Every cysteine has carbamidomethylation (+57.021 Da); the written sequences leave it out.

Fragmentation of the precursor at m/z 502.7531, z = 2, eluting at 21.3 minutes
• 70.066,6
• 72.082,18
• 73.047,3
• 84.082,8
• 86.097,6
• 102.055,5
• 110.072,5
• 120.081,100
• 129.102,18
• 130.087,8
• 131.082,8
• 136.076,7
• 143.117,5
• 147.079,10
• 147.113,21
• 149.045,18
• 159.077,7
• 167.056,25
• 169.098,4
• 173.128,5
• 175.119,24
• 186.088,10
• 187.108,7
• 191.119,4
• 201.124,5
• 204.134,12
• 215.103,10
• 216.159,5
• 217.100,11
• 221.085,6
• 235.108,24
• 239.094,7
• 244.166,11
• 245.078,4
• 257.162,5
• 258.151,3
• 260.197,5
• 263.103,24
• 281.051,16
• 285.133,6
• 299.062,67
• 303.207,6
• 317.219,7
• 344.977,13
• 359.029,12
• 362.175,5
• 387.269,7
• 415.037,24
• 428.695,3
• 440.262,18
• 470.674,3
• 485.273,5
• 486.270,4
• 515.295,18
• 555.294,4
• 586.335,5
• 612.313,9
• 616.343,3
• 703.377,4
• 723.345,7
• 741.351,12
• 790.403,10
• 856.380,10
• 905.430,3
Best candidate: VDSSTPTAAR
Confidence in the match: confident, 99%
PTMs: none
Molecular formula: C40H69N13O17
Error: -1.8 ppm
Matched intensity: 14%
Bond coverage: 6 of 9
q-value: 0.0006
Protein: Activator of Hsp90 ATPase AHSA1-like N-terminal domain-containing protein (Esi_0021_0140, D7FQZ8)
Protein positions: 358-367
Protein's organism: Ectocarpus siliculosus
Interpreted peaks:
- 70.07: P immonium
- 72.08: V immonium
- 175.12: y1
- 187.11: a2
- 215.10: b2
- 258.15: y5++
- 515.30: y5
- 616.34: y6
- 703.38: y7
- 790.40: y8
- 905.43: y9
Further peaks fit a co-eluting peptide: FDEGDHGVK (2+, m/z 502.23): y1 147.11, b2 263.10, y4 440.26, y6 612.31, y7 741.35, y8 856.38

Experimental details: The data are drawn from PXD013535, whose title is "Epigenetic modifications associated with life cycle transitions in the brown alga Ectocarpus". The sample derives from Ectocarpus siliculosus. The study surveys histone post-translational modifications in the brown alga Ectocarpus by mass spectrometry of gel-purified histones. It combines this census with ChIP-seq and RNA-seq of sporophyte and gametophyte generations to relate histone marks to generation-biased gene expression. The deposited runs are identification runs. For digestion, trypsin was used. Instrument used: Q Exactive HF-X. Fragmentation used: HCD.